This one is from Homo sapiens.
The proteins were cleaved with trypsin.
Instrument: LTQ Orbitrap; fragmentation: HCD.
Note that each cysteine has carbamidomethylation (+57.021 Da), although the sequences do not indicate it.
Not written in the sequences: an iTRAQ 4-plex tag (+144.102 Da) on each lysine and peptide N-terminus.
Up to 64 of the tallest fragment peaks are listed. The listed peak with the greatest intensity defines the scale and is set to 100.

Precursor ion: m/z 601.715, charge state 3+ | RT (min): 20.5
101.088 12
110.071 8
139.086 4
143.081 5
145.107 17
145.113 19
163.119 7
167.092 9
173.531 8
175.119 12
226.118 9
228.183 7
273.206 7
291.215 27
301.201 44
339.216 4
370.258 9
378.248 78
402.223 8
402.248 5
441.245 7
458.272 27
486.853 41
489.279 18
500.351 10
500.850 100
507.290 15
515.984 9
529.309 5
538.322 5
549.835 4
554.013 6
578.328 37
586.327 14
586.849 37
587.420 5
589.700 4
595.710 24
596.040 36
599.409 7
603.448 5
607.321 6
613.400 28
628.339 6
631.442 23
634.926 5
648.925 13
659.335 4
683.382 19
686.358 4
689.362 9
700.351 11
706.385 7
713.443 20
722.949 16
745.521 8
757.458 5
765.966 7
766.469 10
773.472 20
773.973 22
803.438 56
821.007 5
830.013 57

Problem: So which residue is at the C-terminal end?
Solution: The residue is lysine (K).

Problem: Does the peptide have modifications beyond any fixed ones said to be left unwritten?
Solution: No.

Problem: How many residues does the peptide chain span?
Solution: Length: 11 residues.

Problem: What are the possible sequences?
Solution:
* LTKPKPQAESK, confident

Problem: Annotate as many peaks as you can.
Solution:
| m/z | ion |
|---|---|
| 291.22 | y1 |
| 378.25 | y2 |
| 507.29 | y3 |
| 578.33 | y4 |
| 706.39 | y5 |
| 803.44 | y6 |
| 402.22 | y6++ |
| 538.32 | y7++ |
| 586.85 | y8++ |
| 722.95 | y9++ |
| 773.47 | y10++ |
| 515.98 | y10+++ |
| 631.44 | b3 |
| 500.85 | b5++ |
| 613.40 | b7++ |
| 648.93 | b8++ |
| 713.44 | b9++ |
| 273.21 | y1-H2O |
| 489.28 | y3-H2O |
| 689.36 | y5-NH3 |
| 529.31 | y7-H2O++ |
| 603.45 | a3 |
| 595.71 | precursor-H2O+++ |
| 596.04 | precursor-NH3+++ |
| 226.12 | int PQ |
| 370.26 | int KP |
| 773.97 | y10++ M+1 |